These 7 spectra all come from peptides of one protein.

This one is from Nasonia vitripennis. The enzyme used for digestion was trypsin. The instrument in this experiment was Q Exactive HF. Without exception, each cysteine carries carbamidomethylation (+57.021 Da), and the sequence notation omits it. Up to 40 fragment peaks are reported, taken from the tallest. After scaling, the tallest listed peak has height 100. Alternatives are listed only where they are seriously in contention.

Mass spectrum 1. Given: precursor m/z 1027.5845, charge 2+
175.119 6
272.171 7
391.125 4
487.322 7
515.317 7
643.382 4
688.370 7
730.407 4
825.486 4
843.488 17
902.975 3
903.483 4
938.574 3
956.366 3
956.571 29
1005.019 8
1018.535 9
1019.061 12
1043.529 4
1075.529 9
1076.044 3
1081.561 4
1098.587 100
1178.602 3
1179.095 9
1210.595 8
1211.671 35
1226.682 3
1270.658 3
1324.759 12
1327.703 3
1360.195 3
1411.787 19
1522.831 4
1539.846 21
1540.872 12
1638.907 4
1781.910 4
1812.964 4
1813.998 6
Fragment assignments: 175.12 -> y1, 487.32 -> a5, 515.32 -> b5, 643.38 -> b6, 688.37 -> y6, 730.41 -> b7, 825.49 -> b8-H2O, 843.49 -> b8, 938.57 -> b9-H2O, 956.57 -> b9, 1019.06 -> precursor-NH3²⁺, 1081.56 -> y10-NH3, 1098.59 -> y10, 1211.67 -> y11, 1324.76 -> y12, 1411.79 -> y13, 1522.83 -> y14-NH3, 1539.85 -> y14, 1638.91 -> y15, 1812.96 -> y17
Potential peptides:
#1 KISSVQSIIPALELANSQR (near certain, 99%)

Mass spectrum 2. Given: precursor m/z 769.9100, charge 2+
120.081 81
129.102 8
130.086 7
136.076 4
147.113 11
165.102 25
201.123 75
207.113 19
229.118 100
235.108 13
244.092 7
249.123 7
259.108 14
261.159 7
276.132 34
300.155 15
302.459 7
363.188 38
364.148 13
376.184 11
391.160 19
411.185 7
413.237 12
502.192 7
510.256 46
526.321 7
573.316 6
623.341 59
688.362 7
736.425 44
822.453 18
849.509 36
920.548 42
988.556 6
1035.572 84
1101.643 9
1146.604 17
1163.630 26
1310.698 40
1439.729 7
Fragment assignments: 120.08 -> Imm-F, 129.10 -> y1-H2O, 130.09 -> y1-NH3, 147.11 -> y1, 201.12 -> a2, 207.11 -> FS-CO internal, 229.12 -> b2, 235.11 -> FS internal, 244.09 -> QD internal, 261.16 -> LF internal, 276.13 -> FQ internal, 300.16 -> DAL internal, 363.19 -> y3, 364.15 -> FSE internal, 376.18 -> b3, 391.16 -> FQD internal, 413.24 -> DALI internal, 510.26 -> y4, 573.32 -> y10-H2O²⁺, 623.34 -> y5, 736.43 -> y6, 849.51 -> y7, 920.55 -> y8, 1035.57 -> y9, 1146.60 -> y10-NH3, 1163.63 -> y10, 1310.70 -> y11
Potential peptides:
#1 VEFQDALILFSEK (near certain, 99%)

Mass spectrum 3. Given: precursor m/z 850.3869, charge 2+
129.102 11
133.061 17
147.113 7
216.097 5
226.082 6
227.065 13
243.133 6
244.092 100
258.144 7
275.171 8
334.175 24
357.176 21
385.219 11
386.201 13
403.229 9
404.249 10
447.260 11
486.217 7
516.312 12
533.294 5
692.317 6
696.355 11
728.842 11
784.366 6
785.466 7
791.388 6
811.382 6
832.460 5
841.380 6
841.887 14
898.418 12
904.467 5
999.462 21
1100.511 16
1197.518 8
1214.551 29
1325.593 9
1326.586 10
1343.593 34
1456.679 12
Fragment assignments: 129.10 -> y1-H2O, 147.11 -> y1, 216.10 -> a2, 226.08 -> b2-H2O, 227.07 -> b2-NH3, 243.13 -> IE internal, 244.09 -> b2, 258.14 -> y2-H2O, 357.18 -> b3, 404.25 -> y3, 486.22 -> b4, 533.29 -> y4, 696.36 -> y5, 728.84 -> y12²⁺, 811.38 -> y6, 841.38 -> precursor-H2O²⁺, 898.42 -> y7, 999.46 -> y8, 1100.51 -> y9, 1197.52 -> y10-NH3, 1214.55 -> y10, 1325.59 -> y11-H2O, 1326.59 -> y11-H2O M+1, 1343.59 -> y11, 1456.68 -> y12
Potential peptides:
#1 DQIENTTSDYEKEK (near certain, 99%)

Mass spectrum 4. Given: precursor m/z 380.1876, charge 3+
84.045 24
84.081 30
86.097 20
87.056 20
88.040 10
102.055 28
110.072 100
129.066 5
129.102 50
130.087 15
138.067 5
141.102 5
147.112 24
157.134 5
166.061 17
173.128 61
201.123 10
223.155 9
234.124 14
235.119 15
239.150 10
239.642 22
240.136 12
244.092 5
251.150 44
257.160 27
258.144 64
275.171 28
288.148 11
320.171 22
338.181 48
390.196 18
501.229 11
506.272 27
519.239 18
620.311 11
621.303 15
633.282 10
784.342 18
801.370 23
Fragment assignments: 84.05 -> Imm-E-H2O, 84.08 -> Imm-K-NH3, 86.10 -> Imm-L/I, 87.06 -> Imm-N, 88.04 -> Imm-D, 102.06 -> Imm-E, 110.07 -> Imm-H, 129.10 -> y1-H2O, 130.09 -> y1-NH3, 147.11 -> y1, 173.13 -> a2, 201.12 -> b2, 223.16 -> LH-CO internal, 235.12 -> HP internal, 244.09 -> NE internal, 251.15 -> LH internal, 257.16 -> y2-H2O, 258.14 -> y2-NH3, 275.17 -> y2, 320.17 -> b3-H2O, 338.18 -> b3, 390.20 -> y3, 501.23 -> y4-H2O, 506.27 -> b5, 519.24 -> y4, 620.31 -> b6, 633.28 -> y5, 784.34 -> y7-NH3, 801.37 -> y7
Potential peptides:
#1 SLHPANEDQK (near certain, 99%)

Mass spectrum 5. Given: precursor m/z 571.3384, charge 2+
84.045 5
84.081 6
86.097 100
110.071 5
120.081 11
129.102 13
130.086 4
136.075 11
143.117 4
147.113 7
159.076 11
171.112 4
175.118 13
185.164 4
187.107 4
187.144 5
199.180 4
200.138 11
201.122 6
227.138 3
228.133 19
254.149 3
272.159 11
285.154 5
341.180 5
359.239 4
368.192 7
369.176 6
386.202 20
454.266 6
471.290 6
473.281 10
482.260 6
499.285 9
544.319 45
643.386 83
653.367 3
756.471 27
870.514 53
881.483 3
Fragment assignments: 86.10 -> Imm-L/I, 143.12 -> GI-CO internal, 159.08 -> b2, 171.11 -> GI internal, 175.12 -> y1, 200.14 -> IN-CO internal, 228.13 -> IN internal, 254.15 -> b3-H2O, 272.16 -> b3, 285.15 -> GIN internal, 359.24 -> y3, 368.19 -> b4-H2O, 369.18 -> b4-NH3, 386.20 -> b4, 471.29 -> a5, 473.28 -> y4, 482.26 -> b5-NH3, 499.29 -> b5, 544.32 -> y5, 643.39 -> y6, 756.47 -> y7, 870.51 -> y8
Potential peptides:
#1 TGINIVANALR (near certain, 99%)

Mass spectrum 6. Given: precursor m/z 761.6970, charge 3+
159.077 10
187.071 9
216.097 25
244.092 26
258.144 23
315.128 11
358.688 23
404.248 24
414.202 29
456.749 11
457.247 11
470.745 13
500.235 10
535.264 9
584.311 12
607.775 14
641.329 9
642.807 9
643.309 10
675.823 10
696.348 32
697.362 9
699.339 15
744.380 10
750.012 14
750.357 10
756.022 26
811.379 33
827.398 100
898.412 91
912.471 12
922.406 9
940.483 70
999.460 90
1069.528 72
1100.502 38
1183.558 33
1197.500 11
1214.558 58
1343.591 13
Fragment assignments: 159.08 -> a2, 187.07 -> b2, 216.10 -> NT internal, 244.09 -> DQ internal, 258.14 -> y2-H2O, 315.13 -> b3, 404.25 -> y3, 414.20 -> b7²⁺, 470.75 -> b8²⁺, 500.24 -> y8²⁺, 535.26 -> b9²⁺, 584.31 -> b5, 607.78 -> y10²⁺, 642.81 -> b11²⁺, 643.31 -> b11²⁺ M+1, 696.35 -> y5, 699.34 -> b6, 756.02 -> precursor-NH3³⁺, 811.38 -> y6, 827.40 -> b7, 898.41 -> y7, 940.48 -> b8, 999.46 -> y8, 1069.53 -> b9, 1100.50 -> y9, 1183.56 -> b10, 1214.56 -> y10, 1343.59 -> y11
Potential peptides:
#1 ADQLRDQIENTTSDYEKEK (near certain, 99%)

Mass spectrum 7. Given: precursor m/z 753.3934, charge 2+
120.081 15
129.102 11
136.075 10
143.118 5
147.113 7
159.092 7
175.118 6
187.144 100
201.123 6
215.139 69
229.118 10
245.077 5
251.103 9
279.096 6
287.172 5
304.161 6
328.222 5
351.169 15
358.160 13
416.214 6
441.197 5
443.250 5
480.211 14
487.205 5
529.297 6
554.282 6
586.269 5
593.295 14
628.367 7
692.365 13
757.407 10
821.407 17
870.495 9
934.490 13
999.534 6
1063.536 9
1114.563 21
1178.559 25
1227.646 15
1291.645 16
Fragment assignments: 129.10 -> y1-H2O, 147.11 -> y1, 187.14 -> a2, 201.12 -> ID-CO internal, 215.14 -> b2, 229.12 -> ID internal, 245.08 -> DE internal, 287.17 -> y3-CH4SO, 328.22 -> b3, 351.17 -> y3, 358.16 -> IDE internal, 416.21 -> y4-CH4SO, 443.25 -> b4, 480.21 -> y4, 487.21 -> DELE internal, 529.30 -> y5-CH4SO, 554.28 -> b5-H2O, 593.30 -> y5, 628.37 -> y6-CH4SO, 692.37 -> y6, 757.41 -> y7-CH4SO, 821.41 -> y7, 870.50 -> y8-CH4SO, 934.49 -> y8, 999.53 -> y9-CH4SO, 1063.54 -> y9, 1114.56 -> y10-CH4SO, 1178.56 -> y10, 1227.65 -> y11-CH4SO, 1291.65 -> y11
Potential peptides:
#1 TLIDELEVIEGM[Oxidation]K (near certain, 99%)

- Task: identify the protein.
  Heat shock protein 60 (100114031, A0A7M7G1E7).

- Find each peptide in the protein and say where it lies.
  TLIDELEVIEGMK (203-215), VEFQDALILFSEK (234-246), KISSVQSIIPALELANSQR (247-265), ADQLRDQIENTTSDYEKEK (368-386), DQIENTTSDYEKEK (373-386), SLHPANEDQK (450-459), TGINIVANALR (460-470).

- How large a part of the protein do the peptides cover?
  Residue count: 85 covered of 572 total (15%).